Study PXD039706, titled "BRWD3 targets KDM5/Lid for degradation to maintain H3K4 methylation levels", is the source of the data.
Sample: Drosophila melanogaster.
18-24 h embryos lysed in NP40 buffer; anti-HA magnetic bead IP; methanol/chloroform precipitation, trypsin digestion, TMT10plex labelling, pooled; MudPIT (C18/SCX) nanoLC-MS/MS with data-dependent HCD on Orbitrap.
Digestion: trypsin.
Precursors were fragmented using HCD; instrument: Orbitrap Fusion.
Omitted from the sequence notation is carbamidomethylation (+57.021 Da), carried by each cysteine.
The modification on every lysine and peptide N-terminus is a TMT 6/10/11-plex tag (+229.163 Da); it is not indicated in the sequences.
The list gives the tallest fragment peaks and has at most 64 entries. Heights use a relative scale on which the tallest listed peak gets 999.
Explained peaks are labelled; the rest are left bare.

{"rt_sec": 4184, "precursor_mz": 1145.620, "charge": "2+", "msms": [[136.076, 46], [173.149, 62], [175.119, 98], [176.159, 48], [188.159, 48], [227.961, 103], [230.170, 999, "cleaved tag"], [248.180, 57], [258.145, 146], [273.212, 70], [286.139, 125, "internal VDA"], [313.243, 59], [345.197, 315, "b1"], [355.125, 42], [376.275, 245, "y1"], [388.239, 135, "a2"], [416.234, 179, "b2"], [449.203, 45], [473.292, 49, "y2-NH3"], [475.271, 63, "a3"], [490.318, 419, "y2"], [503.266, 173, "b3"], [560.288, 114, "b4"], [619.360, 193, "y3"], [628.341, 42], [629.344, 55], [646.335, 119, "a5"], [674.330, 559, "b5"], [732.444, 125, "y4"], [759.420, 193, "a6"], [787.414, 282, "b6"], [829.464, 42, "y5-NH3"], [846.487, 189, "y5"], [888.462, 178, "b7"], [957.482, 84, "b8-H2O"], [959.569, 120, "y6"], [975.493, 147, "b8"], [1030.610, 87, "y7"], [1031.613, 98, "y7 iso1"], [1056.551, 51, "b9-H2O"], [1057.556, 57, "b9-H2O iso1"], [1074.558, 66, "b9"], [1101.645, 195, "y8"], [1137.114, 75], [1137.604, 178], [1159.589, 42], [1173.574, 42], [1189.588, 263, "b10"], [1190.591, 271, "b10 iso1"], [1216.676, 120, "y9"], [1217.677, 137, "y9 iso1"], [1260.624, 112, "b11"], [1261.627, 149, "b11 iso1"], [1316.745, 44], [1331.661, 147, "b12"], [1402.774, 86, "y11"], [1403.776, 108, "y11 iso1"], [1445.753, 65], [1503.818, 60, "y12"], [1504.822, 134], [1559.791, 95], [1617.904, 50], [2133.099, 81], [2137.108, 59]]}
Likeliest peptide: DASGNITSVDAALNLENK, near certain, 99%
Mods: only the fixed ones
Theoretical neutral mass: 2289.2218 Da
Share of listed intensity explained: 80%
Bond coverage: 17 of 17
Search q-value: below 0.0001
Observed mass: 2289.225 Da